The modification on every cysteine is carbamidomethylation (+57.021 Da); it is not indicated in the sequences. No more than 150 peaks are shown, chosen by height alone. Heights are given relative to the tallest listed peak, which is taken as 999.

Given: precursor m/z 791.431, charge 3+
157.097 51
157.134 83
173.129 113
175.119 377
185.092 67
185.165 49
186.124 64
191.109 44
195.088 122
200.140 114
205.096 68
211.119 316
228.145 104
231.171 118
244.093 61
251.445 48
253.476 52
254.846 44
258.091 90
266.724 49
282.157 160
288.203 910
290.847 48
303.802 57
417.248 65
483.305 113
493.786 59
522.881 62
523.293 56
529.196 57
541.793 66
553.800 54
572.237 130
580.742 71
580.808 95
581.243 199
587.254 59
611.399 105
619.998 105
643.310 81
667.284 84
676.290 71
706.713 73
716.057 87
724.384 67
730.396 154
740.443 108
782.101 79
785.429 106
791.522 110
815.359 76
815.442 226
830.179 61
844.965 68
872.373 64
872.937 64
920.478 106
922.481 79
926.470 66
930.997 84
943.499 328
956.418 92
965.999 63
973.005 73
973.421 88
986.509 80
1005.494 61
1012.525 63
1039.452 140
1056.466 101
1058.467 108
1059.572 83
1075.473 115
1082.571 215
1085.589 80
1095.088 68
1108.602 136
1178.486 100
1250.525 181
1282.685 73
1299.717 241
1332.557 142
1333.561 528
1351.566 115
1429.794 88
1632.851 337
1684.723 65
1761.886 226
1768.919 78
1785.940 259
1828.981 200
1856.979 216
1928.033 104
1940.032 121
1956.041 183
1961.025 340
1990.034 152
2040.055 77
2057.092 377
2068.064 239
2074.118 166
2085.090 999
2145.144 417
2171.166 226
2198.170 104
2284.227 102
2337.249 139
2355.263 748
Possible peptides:
* ARAIAKEGFESIRQGGNAVEIR, 99%
Formula: C101H170N34O32
Matched intensity: 53%
Bonds covered: 15 of 21
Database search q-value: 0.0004
Order not fixed by the main ion series: A1-R2, G8-E10, I12-R13, G15-N17
What each peak is: y1 = 175.12, AK internal = 200.14, GF internal = 205.10, b2-NH3 = 211.12, b2 = 228.15, b3-NH3 = 282.16, y2 = 288.20, y3 = 417.25, b5 = 483.31, y10-NH3^2+ = 541.79, b11^2+ = 580.81, b6 = 611.40, b7 = 740.44, prec-H2O^3+ = 785.43, y8 = 815.44, y16-NH3^2+ = 872.94, b18-NH3^2+ = 920.48, y9-NH3 = 926.47, y9 = 943.50, y10-NH3 = 1082.57, y12-NH3 = 1282.69, y12 = 1299.72, b13 = 1429.79, y15 = 1632.85, y16 = 1761.89, b17-NH3 = 1768.92, b17 = 1785.94, a18 = 1828.98, b18 = 1856.98, b19 = 1956.04, y18 = 1961.03, y19-NH3 = 2057.09, b20-NH3 = 2068.06, y19 = 2074.12, b20 = 2085.09, y20 = 2145.14, b21 = 2198.17, y21-NH3 = 2284.23

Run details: Organism of origin: Caenorhabditis elegans. Recorded for this sample: strain: syp-4::ha(ie29); gfp::cosa-1(meIs8); genotype: HA-tagged SYP-4, GFP-tagged COSA-1; material: meiotic nuclei from germline; time: young adult (48 hours after L1); medium: peptone-enriched nematode growth medium with E. coli OP50; treatment: bait: anti-HA antibody (SYP-4::HA); extract: anti-HA immunoprecipitation, in-gel digestion. Digestion enzyme: chymotrypsin.